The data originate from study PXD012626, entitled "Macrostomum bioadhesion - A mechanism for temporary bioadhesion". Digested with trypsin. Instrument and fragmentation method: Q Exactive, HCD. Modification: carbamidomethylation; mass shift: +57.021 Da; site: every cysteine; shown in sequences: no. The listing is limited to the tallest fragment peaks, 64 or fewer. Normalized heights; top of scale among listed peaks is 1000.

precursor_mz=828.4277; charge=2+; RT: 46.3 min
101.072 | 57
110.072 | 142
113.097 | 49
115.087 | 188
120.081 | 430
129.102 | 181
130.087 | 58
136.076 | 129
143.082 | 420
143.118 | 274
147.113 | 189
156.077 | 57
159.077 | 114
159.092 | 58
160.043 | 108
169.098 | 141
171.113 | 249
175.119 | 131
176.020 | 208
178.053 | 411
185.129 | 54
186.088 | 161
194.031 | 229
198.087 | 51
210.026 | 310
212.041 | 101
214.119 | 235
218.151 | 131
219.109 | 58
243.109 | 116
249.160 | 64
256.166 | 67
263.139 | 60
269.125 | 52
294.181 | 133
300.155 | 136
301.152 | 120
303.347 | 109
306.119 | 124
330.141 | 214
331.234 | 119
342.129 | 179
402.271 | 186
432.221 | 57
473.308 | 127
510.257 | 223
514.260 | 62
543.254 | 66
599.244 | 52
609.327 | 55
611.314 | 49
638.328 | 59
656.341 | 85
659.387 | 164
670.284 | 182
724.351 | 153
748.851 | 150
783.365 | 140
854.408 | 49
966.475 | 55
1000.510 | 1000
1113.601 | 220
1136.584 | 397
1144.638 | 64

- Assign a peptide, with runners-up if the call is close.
  AAASGGQLPEDWAALAK 0.99

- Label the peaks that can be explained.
  imm. Q 101.07 | a2 115.09 | y1-H2O 129.10 | y1-NH3 130.09 | b2 143.08 | y1 147.11 | imm. W 159.09 | b3 214.12 | y2 218.15 | int GGQ 243.11 | int AAL 256.17 | b4 301.15 | int SGGQ 330.14 | y3 331.23 | int PED 342.13 | y4 402.27 | y5 473.31 | b7 543.25 | int PEDWA 599.24 | b8-H2O 638.33 | b8 656.34 | y6 659.39 | int PEDWAA 670.28 | y9 1000.51 | y10 1113.60

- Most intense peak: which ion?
  The signal at m/z 1000.510 is annotated y9: the last 9 residues (PEDWAALAK), charge 1+.

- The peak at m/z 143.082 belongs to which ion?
  At m/z 143.082 the ion is b2, which denotes the first 2 residues (AA), charge 1+.

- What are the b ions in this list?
  b2, b3, b4, b7 and b8.

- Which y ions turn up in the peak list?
  y1, y2, y3, y4, y5, y6, y9 and y10.